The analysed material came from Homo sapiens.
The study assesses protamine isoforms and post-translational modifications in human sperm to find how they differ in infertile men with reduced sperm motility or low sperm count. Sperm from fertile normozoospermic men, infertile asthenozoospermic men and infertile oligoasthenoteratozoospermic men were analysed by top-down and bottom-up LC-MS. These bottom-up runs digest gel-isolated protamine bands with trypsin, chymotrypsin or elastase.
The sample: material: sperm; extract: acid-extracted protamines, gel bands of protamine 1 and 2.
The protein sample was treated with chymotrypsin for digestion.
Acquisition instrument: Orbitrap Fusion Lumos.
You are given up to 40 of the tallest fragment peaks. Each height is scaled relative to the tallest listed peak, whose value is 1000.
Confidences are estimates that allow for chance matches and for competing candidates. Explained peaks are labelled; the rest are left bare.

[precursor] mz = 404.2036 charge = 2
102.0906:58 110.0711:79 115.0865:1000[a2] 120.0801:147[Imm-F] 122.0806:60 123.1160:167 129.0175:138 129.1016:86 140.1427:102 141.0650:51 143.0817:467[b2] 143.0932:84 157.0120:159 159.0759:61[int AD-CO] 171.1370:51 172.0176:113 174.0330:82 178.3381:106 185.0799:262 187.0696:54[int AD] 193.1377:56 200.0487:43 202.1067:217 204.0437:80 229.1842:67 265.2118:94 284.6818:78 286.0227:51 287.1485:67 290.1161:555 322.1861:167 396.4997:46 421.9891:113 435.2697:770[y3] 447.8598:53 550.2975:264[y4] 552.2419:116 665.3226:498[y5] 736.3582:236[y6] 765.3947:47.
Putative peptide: AADDFRL
Certainty: confident, 99%
Monoisotopic mass: 806.3923 Da
Error: +0.5 ppm
Matched intensity: 50%
Bond coverage: 4 of 6
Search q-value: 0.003